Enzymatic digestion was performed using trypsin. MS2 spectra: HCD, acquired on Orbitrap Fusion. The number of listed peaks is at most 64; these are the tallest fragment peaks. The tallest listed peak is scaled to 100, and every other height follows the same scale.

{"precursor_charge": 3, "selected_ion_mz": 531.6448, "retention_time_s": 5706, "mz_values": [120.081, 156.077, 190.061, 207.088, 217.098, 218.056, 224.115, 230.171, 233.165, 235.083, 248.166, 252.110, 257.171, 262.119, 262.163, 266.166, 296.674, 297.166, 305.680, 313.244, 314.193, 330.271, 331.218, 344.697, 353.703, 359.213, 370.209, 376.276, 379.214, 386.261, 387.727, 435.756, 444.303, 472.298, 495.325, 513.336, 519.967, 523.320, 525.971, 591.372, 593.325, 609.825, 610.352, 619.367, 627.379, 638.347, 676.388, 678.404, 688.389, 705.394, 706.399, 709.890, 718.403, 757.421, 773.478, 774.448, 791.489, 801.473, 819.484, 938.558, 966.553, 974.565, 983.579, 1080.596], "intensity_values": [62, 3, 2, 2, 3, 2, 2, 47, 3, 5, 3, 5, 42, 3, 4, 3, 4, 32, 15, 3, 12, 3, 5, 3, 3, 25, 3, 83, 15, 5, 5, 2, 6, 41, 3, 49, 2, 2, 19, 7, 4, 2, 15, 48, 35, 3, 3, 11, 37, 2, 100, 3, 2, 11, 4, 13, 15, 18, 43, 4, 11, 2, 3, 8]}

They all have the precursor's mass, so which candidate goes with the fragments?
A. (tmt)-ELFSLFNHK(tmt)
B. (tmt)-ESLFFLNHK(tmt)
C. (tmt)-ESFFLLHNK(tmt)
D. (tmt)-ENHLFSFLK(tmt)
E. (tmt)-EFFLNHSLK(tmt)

A: (tmt)-ELFSLFNHK(tmt).

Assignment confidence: 99%
Identified fragments:
m/z 120.081: F immonium
m/z 224.115: internal NH-CO
m/z 230.171: intact tag
m/z 252.110: internal NH
m/z 257.171: y2++
m/z 262.119: internal FN
m/z 305.680: y3-NH3++
m/z 314.193: y3++
m/z 331.218: a1+
m/z 359.213: b1+
m/z 376.276: y1+
m/z 379.214: y4-NH3++
m/z 387.727: y4++
m/z 435.756: y5-NH3++
m/z 444.303: a2+
m/z 472.298: b2+
m/z 495.325: y2-H2O+
m/z 513.336: y2+
m/z 525.971: precursor-NH3+++
m/z 591.372: a3+
m/z 610.352: y3-NH3+
m/z 619.367: b3+
m/z 627.379: y3+
m/z 678.404: a4+
m/z 688.389: b4-H2O+
m/z 706.399: b4+
m/z 757.421: y4-NH3+
m/z 774.448: y4+
m/z 791.489: a5+
m/z 801.473: b5-H2O+
m/z 819.484: b5+
m/z 938.558: a6+
m/z 966.553: b6+
m/z 974.565: y6+
m/z 1080.596: b7+